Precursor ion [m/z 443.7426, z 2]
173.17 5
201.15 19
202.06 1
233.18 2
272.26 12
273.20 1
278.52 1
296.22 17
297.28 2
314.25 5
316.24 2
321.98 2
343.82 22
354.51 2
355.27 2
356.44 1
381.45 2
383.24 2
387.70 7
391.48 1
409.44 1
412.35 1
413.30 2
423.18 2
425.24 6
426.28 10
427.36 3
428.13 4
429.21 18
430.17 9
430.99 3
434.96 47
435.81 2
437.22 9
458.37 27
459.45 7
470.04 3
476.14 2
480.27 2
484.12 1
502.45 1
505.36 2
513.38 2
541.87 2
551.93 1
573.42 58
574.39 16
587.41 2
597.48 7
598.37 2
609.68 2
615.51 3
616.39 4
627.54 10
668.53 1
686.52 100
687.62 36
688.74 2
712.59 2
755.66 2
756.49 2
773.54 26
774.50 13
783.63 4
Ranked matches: {"LSIDWPR": 0.99}
PTMs: none | Calculated monoisotopic mass: 885.4709 Da | Error: -0.2 ppm | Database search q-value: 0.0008
Labelled peaks: [(173.17, "a2"), (201.15, "b2"), (272.26, "y2"), (296.22, "b3-18"), (314.25, "b3"), (343.82, "y5^2"), (429.21, "b4"), (434.96, "prec-18^2"), (458.37, "y3"), (459.45, "y3+i"), (573.42, "y4"), (574.39, "y4+i"), (587.41, "a5"), (597.48, "b5-18"), (598.37, "b5-18+i"), (615.51, "b5"), (686.52, "y5"), (687.62, "y5+i"), (712.59, "b6"), (773.54, "y6"), (774.50, "y6+i")]

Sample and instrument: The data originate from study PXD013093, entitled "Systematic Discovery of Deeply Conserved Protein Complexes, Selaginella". organism=Selaginella moellendorffii. Co-fractionation mass spectrometry of a native protein extract from the spike moss Selaginella moellendorffii to discover conserved protein complexes. One extract from green tissue was separated by size exclusion chromatography and by a triple-column ion exchange series, and each fraction was analysed by LC-MS/MS. Experimental condition: run type: fraction series; material: green tissue; extract: native protein extract, size exclusion chromatography; fraction: SEC fraction 30. Digest: trypsin. Acquisition was done on Orbitrap Fusion Lumos. Fragments were measured at unit resolution, so match them within 0.5 m/z.